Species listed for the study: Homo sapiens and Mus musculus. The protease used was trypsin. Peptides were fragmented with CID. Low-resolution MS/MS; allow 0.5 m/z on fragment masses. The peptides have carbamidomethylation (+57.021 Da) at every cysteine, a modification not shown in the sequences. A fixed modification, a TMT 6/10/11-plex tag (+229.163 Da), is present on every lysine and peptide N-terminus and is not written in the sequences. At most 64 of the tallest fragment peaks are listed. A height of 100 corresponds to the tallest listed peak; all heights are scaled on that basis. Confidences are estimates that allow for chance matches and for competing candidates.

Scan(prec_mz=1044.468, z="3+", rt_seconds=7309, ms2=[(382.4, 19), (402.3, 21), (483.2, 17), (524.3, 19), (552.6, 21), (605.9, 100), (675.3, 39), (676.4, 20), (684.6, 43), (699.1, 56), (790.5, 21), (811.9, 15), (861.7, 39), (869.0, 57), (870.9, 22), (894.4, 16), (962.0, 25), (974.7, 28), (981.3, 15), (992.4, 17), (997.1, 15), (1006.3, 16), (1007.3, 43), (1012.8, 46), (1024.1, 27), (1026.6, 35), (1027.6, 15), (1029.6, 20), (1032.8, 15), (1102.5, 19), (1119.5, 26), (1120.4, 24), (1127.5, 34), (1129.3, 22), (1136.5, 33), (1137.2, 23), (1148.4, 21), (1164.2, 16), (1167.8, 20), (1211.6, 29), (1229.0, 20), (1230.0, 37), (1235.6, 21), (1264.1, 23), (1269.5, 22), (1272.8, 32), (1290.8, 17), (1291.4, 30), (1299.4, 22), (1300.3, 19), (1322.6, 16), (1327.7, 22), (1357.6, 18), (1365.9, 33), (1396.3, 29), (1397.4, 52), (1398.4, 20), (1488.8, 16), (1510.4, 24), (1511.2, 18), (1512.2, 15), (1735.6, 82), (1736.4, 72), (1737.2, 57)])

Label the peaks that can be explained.
402.3 y3, 675.3 y6, 861.7 y7, 1735.6 y14, 1290.8 y22 2+, 382.4 b6 2+, 894.4 b7, 483.2 b8 2+, 605.9 b10 2+, 699.1 b11 2+, 1007.3 b16 2+, 1229.0 b19 2+, 1272.8 b20 2+, 1365.9 b22 2+, 1102.5 y9-NH3, 524.3 a3, 1119.5 y9 or y18 2+, 676.4 y6 iso1, 1736.4 y14 iso1

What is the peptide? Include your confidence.
#1 ANHGPGMAMNWPQFEDEEWSADLNR	99%

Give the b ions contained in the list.
b6, b7, b8, b10, b11, b16, b19, b20 and b22.

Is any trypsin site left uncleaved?
Missed sites: 0.